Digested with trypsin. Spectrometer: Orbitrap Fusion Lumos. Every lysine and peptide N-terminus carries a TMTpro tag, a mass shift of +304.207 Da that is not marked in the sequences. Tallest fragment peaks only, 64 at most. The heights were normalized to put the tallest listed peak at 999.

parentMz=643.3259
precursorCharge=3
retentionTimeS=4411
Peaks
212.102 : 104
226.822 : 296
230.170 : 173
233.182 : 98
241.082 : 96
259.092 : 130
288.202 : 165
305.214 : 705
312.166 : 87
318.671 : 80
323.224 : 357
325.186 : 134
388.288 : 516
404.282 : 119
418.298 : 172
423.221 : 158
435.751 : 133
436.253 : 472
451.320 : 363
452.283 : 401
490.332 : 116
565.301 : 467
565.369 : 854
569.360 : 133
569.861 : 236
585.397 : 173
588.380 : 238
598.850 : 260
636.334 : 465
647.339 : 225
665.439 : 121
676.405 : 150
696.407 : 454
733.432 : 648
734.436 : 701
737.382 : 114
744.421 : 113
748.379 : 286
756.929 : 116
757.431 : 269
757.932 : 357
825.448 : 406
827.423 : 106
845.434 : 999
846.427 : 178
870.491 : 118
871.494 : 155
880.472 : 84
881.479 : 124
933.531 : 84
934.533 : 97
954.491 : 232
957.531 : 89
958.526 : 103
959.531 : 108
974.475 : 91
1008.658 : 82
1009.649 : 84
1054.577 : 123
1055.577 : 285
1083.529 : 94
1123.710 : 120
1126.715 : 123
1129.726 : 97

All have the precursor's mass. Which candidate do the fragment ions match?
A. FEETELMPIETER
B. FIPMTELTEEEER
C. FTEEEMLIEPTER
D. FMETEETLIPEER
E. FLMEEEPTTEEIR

E
The matched b and y ions number 2 for A, 2 for B, 1 for C, 1 for D and 12 for E.

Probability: 0.99
Matched peaks: 288.202 is y2; 647.339 is y5; 748.379 is y6; 845.434 is y7; 423.221 is y7^2; 974.475 is y8; 452.283 is b1; 565.369 is b2; 696.407 is b3; 825.448 is b4; 954.491 is b5; 1083.529 is b6; 827.423 is y7-H2O; 305.214 is cleaved tag